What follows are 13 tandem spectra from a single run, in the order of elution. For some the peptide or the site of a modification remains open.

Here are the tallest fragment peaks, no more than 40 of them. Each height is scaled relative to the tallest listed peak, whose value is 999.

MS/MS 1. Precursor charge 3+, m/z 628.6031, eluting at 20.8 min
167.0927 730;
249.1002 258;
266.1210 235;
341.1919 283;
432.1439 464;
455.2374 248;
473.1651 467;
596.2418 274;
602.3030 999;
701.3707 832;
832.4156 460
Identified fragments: 249.1002 (b2-NH3) | 266.1210 (b2) | 341.1919 (y2) | 432.1439 (b7-NH3 2+) | 455.2374 (y3) | 602.3030 (y4) | 701.3707 (y5) | 832.4156 (y6)
Proposed peptide: QHC[Carbamidomethyl]HSDDTAMVFNH[Carbamidomethyl]K
Confidence: weak
Runners-up: none in contention

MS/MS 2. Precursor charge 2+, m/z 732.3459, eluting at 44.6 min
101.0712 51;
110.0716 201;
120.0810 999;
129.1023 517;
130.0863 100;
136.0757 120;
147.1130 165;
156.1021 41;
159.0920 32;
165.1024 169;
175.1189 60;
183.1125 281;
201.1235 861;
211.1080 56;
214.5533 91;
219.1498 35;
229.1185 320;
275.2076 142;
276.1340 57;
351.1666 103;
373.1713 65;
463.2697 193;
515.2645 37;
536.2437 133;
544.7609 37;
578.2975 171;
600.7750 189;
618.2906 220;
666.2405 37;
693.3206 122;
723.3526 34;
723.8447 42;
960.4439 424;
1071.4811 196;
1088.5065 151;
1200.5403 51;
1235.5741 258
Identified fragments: 101.0712 (Imm-Q) | 120.0810 (Imm-F) | 129.1023 (y1-H2O) | 130.0863 (y1-NH3) | 147.1130 (y1) | 201.1235 (a2) | 211.1080 (b2-H2O) | 229.1185 (b2) | 275.2076 (y2) | 276.1340 (FQ internal) | 463.2697 (y4) | 536.2437 (y10-NH3 2+) | 544.7609 (y10 2+) | 578.2975 (y5) | 618.2906 (y11 2+) | 693.3206 (y6) | 960.4439 (y9) | 1071.4811 (y10-NH3) | 1088.5065 (y10) | 1235.5741 (y11)
Proposed peptide: EVFQN[Ammonia-loss]GLDDGMKK
Confidence: moderate
Runners-up: none in contention

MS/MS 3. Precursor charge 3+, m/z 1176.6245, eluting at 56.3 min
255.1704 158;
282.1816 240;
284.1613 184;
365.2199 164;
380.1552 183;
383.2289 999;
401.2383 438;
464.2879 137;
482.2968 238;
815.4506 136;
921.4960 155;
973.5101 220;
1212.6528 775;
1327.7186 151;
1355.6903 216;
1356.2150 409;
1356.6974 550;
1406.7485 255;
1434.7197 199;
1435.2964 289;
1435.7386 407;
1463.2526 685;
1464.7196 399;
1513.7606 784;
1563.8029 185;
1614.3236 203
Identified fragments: 282.1816 (b3-H2O) | 383.2289 (b4-H2O) | 401.2383 (b4) | 482.2968 (b5-H2O) | 815.4506 (y8) | 973.5101 (y10) | 1212.6528 (y24 2+) | 1327.7186 (b27 2+) | 1355.6903 (y27 2+) | 1356.2150 (b28 2+) | 1434.7197 (y29 2+) | 1463.2526 (y30 2+) | 1513.7606 (y31 2+)
Proposed peptide: TVVTVTGGTGTQPVQTGTPDRTVVTVTGGTGTQPVR as its M+2 isotope
Confidence: strong
Runners-up: none in contention

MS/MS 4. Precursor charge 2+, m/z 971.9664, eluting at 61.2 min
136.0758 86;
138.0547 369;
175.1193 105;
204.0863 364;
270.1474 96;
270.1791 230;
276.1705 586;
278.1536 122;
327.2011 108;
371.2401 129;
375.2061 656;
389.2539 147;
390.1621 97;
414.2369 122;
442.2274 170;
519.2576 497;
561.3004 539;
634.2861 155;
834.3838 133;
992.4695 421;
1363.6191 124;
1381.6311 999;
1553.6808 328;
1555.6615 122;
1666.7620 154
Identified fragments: 136.0758 (Imm-Y) | 276.1705 (b2) | 278.1536 (y2) | 371.2401 (b3-H2O) | 375.2061 (y3) | 389.2539 (b3) | 414.2369 (KLGD internal) | 519.2576 (y5) | 561.3004 (b5) | 634.2861 (y6) | 992.4695 (y10) | 1363.6191 (y13-H2O) | 1381.6311 (y13) | 1553.6808 (y15) | 1666.7620 (y16)
Proposed peptide: FKLGDPYESASIDGSPMK as its M+1 isotope
Confidence: strong
Runners-up: none in contention

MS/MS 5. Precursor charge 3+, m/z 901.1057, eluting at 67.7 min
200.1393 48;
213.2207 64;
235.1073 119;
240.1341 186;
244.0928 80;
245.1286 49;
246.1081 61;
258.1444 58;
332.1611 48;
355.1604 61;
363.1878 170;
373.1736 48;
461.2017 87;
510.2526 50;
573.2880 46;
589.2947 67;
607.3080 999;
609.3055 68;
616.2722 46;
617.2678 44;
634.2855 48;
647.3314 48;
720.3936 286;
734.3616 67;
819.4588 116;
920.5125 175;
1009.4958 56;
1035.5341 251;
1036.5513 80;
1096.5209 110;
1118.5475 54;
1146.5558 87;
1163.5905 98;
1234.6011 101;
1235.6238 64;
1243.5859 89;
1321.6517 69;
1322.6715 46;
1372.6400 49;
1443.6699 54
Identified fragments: 235.1073 (FS internal) | 244.0928 (EN internal) | 245.1286 (PF internal) | 258.1444 (y2-H2O) | 332.1611 (PFS internal) | 355.1604 (b3-H2O) | 363.1878 (y3) | 373.1736 (b3) | 461.2017 (PFSE internal) | 510.2526 (y4) | 573.2880 (y10-H2O 2+) | 589.2947 (y5-H2O) | 607.3080 (y5) | 609.3055 (y11-NH3 2+) | 616.2722 (b5-H2O) | 634.2855 (b5) | 720.3936 (y6) | 819.4588 (y7) | 920.5125 (y8) | 1035.5341 (y9) | 1096.5209 (b19 2+) | 1118.5475 (b9) | 1146.5558 (y10-NH3) | 1163.5905 (y10) | 1321.6517 (y12)
Proposed peptide: EK[Carboxymethyl]GFNKENIDFSAQDTVLPFSEK
Confidence: weak
Runners-up: none in contention

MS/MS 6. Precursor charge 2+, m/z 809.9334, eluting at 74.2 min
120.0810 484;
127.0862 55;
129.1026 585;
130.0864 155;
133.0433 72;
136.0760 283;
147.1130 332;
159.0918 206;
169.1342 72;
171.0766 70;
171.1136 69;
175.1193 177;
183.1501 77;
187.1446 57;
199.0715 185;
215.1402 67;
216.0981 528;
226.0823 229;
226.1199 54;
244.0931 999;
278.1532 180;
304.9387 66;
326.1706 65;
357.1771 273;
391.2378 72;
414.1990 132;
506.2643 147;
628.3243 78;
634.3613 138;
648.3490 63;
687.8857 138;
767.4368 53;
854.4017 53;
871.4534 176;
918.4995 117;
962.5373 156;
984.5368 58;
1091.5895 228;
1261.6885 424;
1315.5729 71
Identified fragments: 129.1026 (y1-H2O) | 130.0864 (y1-NH3) | 147.1130 (y1) | 171.1136 (IG internal) | 187.1446 (TL-CO internal) | 215.1402 (TL internal) | 216.0981 (a2) | 226.0823 (b2-H2O) | 244.0931 (b2) | 278.1532 (y2) | 357.1771 (b3) | 391.2378 (y3) | 414.1990 (b4) | 506.2643 (y4) | 634.3613 (y5) | 687.8857 (y12 2+) | 962.5373 (y8) | 1261.6885 (y11)
Proposed peptide: NEIGLENTLKDIMK as its M+1 isotope
Confidence: very strong
Runners-up: none in contention

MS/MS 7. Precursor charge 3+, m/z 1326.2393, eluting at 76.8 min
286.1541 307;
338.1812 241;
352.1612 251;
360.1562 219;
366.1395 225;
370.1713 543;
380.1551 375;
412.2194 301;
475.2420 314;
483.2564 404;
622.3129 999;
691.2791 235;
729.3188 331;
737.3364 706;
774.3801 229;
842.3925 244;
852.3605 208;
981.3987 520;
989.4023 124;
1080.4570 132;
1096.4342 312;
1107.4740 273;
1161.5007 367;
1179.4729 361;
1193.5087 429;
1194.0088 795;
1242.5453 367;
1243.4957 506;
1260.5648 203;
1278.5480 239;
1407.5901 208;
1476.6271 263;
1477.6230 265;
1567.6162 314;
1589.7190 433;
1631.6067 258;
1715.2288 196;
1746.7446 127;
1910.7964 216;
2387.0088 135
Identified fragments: 338.1812 (y2) | 360.1562 (PFD internal) | 370.1713 (PGTN internal) | 412.2194 (PEGK internal) | 475.2420 (y3) | 483.2564 (b5) | 622.3129 (y4) | 691.2791 (PFDMEA internal) | 737.3364 (y5) | 842.3925 (b8) | 852.3605 (y6) | 981.3987 (y7) | 1080.4570 (y17 2+) | 1096.4342 (y8) | 1161.5007 (y19-CH4SO 2+) | 1179.4729 (y9-CH4SO) | 1193.5087 (y19 2+) | 1194.0088 (y19 2+ isotope) | 1242.5453 (b12-H2O) | 1260.5648 (b12) | 1278.5480 (y10-CH4SO) | 1407.5901 (y11-CH4SO) | 1567.6162 (y12-CH4SO) | 1589.7190 (b15) | 1631.6067 (y12) | 1746.7446 (y29 2+) | 1910.7964 (y15-CH4SO)
Proposed peptide: IPGTNPFDMEASITDPEGKTELC[Carbamidomethyl]EVM[Oxidation]DEDDFHYR as its M+2 isotope
Confidence: strong
Runners-up: none in contention

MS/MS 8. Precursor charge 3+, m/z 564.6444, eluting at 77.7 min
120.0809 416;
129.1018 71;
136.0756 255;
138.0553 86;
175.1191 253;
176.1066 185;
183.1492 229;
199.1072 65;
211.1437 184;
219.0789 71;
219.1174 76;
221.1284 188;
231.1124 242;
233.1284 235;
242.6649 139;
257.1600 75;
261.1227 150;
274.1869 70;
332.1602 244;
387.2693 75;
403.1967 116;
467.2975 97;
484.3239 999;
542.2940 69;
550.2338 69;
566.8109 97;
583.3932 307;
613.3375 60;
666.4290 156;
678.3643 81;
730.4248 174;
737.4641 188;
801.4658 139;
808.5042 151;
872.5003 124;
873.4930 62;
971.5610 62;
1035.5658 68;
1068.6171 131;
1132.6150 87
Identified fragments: nothing assigned
Proposed peptide: none found

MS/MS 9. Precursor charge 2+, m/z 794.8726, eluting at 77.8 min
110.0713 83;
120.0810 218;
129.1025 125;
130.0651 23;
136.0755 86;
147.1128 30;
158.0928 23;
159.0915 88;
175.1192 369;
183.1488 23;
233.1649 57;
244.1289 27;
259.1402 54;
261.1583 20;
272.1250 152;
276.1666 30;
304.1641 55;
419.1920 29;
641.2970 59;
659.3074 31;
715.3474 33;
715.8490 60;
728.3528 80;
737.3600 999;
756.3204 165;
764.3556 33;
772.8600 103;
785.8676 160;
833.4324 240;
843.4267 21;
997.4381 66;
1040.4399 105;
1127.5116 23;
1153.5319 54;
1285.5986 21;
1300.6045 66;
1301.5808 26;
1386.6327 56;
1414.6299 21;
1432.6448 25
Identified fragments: 120.0810 (Imm-F) | 158.0928 (y1-NH3) | 159.0915 (Imm-W) | 175.1192 (y1) | 233.1649 (FL-CO internal) | 244.1289 (a3) | 259.1402 (y2-NH3) | 261.1583 (FL internal) | 272.1250 (b3) | 276.1666 (y2) | 304.1641 (GVF internal) | 419.1920 (b4) | 659.3074 (y11 2+) | 728.3528 (y13-H2O 2+) | 737.3600 (y13 2+) | 756.3204 (b7) | 785.8676 (prec-H2O 2+) | 833.4324 (y7) | 1040.4399 (y9-NH3) | 1127.5116 (b11) | 1153.5319 (y10-NH3) | 1300.6045 (y11-NH3) | 1386.6327 (a13) | 1414.6299 (b13)
Proposed peptide: DGVFLSDVNTGWTR and a sodium ion in place of a proton (+21.982 Da), position not fixed by the fragments
Confidence: strong
Runners-up: none in contention

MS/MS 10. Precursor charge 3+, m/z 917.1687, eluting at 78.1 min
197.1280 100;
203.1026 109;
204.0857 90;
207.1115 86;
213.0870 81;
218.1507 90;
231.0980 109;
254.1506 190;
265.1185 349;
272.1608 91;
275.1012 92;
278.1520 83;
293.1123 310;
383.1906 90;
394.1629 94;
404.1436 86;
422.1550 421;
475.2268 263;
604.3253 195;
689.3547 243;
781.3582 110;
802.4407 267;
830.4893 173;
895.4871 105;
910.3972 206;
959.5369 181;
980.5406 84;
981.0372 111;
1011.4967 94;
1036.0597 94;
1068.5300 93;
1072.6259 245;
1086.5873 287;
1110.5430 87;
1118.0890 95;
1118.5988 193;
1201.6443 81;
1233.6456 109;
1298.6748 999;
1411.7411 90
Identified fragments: 218.1507 (y2) | 604.3253 (y5) | 830.4893 (y7) | 895.4871 (b17 2+) | 959.5369 (b9) | 980.5406 (y18 2+) | 981.0372 (y18 2+ isotope) | 1036.0597 (y19-NH3 2+) | 1072.6259 (y9) | 1118.0890 (y20 2+) | 1118.5988 (y20 2+ isotope) | 1201.6443 (b22 2+)
Proposed peptide: LGLTEFQAVTAM[Oxidation]KNGVLEIIKEEAK as its M+1 isotope
Confidence: moderate
Runners-up: LGLTEFQ[Deamidated]AVTAM[Oxidation]KNGVLEIIKEEAK, very weak; LGLTEFQAVTAM[Oxidation]KN[Deamidated]GVLEIIKEEAK, very weak

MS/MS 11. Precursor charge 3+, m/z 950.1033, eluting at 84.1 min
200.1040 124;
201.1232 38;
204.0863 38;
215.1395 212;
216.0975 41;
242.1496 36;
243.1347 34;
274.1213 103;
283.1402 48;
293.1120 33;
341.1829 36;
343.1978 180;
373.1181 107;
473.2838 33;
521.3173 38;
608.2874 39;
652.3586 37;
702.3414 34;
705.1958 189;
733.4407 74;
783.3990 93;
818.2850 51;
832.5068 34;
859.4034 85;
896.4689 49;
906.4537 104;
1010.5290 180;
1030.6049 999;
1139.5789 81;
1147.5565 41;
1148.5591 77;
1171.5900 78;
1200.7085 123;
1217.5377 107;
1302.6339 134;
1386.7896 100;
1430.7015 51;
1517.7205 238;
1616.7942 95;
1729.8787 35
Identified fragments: 521.3173 (y4) | 652.3586 (y5) | 783.3990 (y6) | 906.4537 (y15-NH3 2+) | 1010.5290 (y8) | 1139.5789 (y9) | 1302.6339 (y10) | 1430.7015 (y11) | 1517.7205 (y12) | 1616.7942 (y13) | 1729.8787 (y14)
Proposed peptide: TQHASC[Carbamidomethyl]DC[Carbamidomethyl]GVIVSQYENLMMAFKR as its M+3 isotope
Confidence: strong
Runners-up: none in contention

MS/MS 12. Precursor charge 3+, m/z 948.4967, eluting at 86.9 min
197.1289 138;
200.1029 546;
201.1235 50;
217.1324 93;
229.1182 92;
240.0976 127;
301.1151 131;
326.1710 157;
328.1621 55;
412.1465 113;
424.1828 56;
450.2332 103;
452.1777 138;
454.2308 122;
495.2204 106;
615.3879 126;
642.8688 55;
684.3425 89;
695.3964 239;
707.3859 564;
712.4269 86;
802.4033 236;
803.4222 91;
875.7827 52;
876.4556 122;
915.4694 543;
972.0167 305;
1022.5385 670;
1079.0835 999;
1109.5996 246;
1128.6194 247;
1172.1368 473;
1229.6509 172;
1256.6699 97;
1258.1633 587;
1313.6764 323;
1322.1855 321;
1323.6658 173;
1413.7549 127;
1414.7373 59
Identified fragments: 200.1029 (b2) | 201.1235 (IS internal) | 229.1182 (ID internal) | 301.1151 (QGD internal) | 328.1621 (b3) | 642.8688 (y11 2+) | 695.3964 (y6-NH3) | 707.3859 (y12 2+) | 712.4269 (y6) | 915.4694 (y16 2+) | 972.0167 (y17 2+) | 1022.5385 (y18 2+) | 1079.0835 (y19 2+) | 1128.6194 (y20 2+) | 1172.1368 (y21 2+) | 1229.6509 (y22 2+) | 1258.1633 (y23 2+) | 1313.6764 (y24-NH3 2+) | 1322.1855 (y24 2+) | 1413.7549 (y12)
Proposed peptide: AQQGDSVLTIGMIDEMISQIPQGVRR as its M+1 isotope
Confidence: strong
Runners-up: none in contention

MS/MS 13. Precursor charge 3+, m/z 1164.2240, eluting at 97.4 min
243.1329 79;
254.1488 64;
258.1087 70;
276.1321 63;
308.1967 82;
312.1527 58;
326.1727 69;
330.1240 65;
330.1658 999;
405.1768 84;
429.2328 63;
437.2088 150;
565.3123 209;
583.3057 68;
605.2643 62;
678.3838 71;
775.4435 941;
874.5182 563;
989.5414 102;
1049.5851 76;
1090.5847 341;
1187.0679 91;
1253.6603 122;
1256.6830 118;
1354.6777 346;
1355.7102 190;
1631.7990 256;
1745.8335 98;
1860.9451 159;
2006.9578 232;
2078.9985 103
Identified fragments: 243.1329 (EL internal) | 258.1087 (QE internal) | 276.1321 (FQ internal) | 312.1527 (b3-H2O) | 330.1658 (b3) | 405.1768 (FQE internal) | 429.2328 (b4) | 437.2088 (y3) | 565.3123 (y4) | 583.3057 (b6-H2O) | 678.3838 (y5) | 775.4435 (y6) | 874.5182 (y7) | 989.5414 (y8) | 1090.5847 (y9) | 1187.0679 (y20 2+) | 1253.6603 (y10) | 1354.6777 (y11) | 1631.7990 (y14) | 1745.8335 (prec 2+) | 2078.9985 (y18)
Proposed peptide: SELVATFQELMYAFNN[Deamidated]GGYTYTDVPIKFDR
Confidence: weak
Runners-up: SELVATFQELMYAFNNGGYTYTDVPIKFDR as its M+1 isotope, very weak; SELVATFQ[Deamidated]ELMYAFNNGGYTYTDVPIKFDR, very weak; SELVATFQELMYAFN[Deamidated]NGGYTYTDVPIKFDR, very weak

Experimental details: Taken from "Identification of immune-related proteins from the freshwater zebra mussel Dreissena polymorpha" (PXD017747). Sample species: Dreissena polymorpha. Proteins were digested with trypsin. Acquisition was done on Q Exactive HF.